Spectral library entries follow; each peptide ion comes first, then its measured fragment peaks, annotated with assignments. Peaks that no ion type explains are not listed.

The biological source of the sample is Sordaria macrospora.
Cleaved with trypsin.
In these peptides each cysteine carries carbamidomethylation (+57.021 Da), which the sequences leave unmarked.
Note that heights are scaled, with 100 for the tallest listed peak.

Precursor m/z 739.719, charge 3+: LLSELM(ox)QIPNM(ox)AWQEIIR
175.119 27 y1
199.180 47 a2
201.122 12 int LS
212.103 40 int PN
227.176 13 b2
261.125 11 int LM(ox)
276.101 13 int M(ox)Q
288.201 9 y2
330.166 8 int LSE
359.138 28 int PNM(ox)
401.286 12 y3
443.253 8 b4
530.329 18 y4
658.390 63 y5
703.357 8 b6
813.411 9 b7-H2O
831.422 18 b7
844.469 100 y6
915.495 64 y7
944.501 16 b8
1273.636 20 y10
Confidence: 0.99

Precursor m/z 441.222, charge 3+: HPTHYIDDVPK
101.107 2 Imm-K
110.072 100 Imm-H
129.102 21 y1-H2O
130.087 5 y1-NH3
136.076 58 Imm-Y
147.113 14 y1
226.155 13 y2-H2O
227.139 2 y2-NH3
231.059 1 int DD
235.119 18 b2
237.117 7 b4++
239.113 4 int TH
244.166 75 y2
301.130 2 int HY
318.156 5 b3-H2O
318.648 8 b5++
330.128 2 int DDV
336.166 6 b3
343.234 10 y3
344.145 6 int IDD
375.190 6 b6++
402.177 4 int THY
432.704 7 b7++
445.231 3 a4
455.216 7 b4-H2O
458.261 5 y4
473.226 29 b4
481.211 2 b8-H2O++
493.750 7 y8++
499.230 5 int PTHY
507.207 2 int YIDD
573.285 15 y5
592.802 2 y10++
608.294 2 a5
612.316 2 int PTHYI
618.273 2 b5-H2O
636.289 8 b5
686.376 9 y6
849.432 6 y7
961.408 5 b8-H2O
979.424 63 b8
986.493 3 y8
Confidence: 0.99